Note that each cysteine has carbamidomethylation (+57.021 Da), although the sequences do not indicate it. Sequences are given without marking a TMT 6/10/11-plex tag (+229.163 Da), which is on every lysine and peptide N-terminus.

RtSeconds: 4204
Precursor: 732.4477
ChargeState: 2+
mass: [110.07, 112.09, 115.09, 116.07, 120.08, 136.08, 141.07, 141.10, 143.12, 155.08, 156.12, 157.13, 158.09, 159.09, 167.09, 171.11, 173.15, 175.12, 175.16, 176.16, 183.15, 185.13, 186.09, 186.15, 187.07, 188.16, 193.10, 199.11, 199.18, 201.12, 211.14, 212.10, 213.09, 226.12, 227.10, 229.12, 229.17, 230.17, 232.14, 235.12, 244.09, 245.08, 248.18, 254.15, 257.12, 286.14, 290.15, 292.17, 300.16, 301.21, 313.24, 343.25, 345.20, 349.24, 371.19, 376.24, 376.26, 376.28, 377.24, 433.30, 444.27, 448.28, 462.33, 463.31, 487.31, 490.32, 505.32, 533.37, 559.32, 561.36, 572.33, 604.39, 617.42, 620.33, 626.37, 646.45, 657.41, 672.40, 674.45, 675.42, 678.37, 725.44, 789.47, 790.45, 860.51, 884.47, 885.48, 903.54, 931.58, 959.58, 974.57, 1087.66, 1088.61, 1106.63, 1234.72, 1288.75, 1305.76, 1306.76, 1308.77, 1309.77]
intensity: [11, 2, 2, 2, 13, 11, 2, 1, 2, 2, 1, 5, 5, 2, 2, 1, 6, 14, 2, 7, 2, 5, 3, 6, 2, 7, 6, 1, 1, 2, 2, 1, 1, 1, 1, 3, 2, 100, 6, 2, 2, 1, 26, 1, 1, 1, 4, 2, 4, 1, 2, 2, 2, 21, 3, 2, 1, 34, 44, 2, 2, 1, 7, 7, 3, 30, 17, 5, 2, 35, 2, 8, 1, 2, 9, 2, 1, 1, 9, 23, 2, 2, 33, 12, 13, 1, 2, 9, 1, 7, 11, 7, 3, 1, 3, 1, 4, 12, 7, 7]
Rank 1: FLAIDAVEK (high)
Modifications: only the fixed ones | Elemental formula: C63[13C]8H116N12[15N]2O18 | Error: +0.5 ppm | Matched intensity: 67% | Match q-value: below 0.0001 | Protein's organism: Synechococcus elongatus
Explained peaks: immonium F 120.08; internal AV-CO 143.12; internal LA-CO 157.13; internal AV 171.11; internal LA 185.13; internal DA 187.07; internal ID-CO 201.12; internal ID 229.12; tag ion 230.17; internal DAV 286.14; internal AID 300.16; a1 349.24; internal AIDA 371.19; y1 376.28; b1 377.24; a2 462.33; y2-H2O 487.31; b2 490.32; y2 505.32; a3 533.37; b3 561.36; y3 604.39; a4 646.45; y4-H2O 657.41; b4 674.45; y4 675.42; b5 789.47; y5 790.45; b6 860.51; y6 903.54; a7 931.58; b7 959.58; y7 974.57; y8 1087.66; b8 1088.61

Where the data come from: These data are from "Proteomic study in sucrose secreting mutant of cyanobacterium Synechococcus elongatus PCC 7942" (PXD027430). The sample originates from Synechococcus elongatus PCC 7942 = FACHB-805. Sample conditions: strain: PCC 7942. Proteins were cut into peptides with trypsin. Which instrument? Q Exactive HF.